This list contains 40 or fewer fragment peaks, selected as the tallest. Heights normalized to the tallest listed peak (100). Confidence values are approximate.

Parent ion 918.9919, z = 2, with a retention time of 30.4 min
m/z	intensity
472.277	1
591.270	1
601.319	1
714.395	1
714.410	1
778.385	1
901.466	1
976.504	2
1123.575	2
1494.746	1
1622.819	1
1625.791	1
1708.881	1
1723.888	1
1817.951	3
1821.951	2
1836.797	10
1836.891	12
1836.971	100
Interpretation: LTKEEIFSGIKNNSEK
Confidence: probable, 90%
PTMs: none
Calculated monoisotopic mass: 1835.9629 Da
Mass error: +3.5 ppm
Explained intensity: 77%
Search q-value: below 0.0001
Neutral mass: 1835.969 Da
Order not shown by the fragments: T2-K3, S8-K11, N12-K16
Explained peaks:
1836.97	p
1123.58	y10
976.50	y9
601.32	b5
1494.75	y13
1723.89	y15
591.27	y5
714.41	b6
472.28	b4

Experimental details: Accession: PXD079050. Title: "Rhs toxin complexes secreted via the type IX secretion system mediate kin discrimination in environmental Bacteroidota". Sample organism: Chryseobacterium nematophagum. Sample conditions: material: culture supernatant (secreted proteins); time: overnight culture; extract: TCA precipitation. Digest: trypsin. Data acquired on timsTOF HT.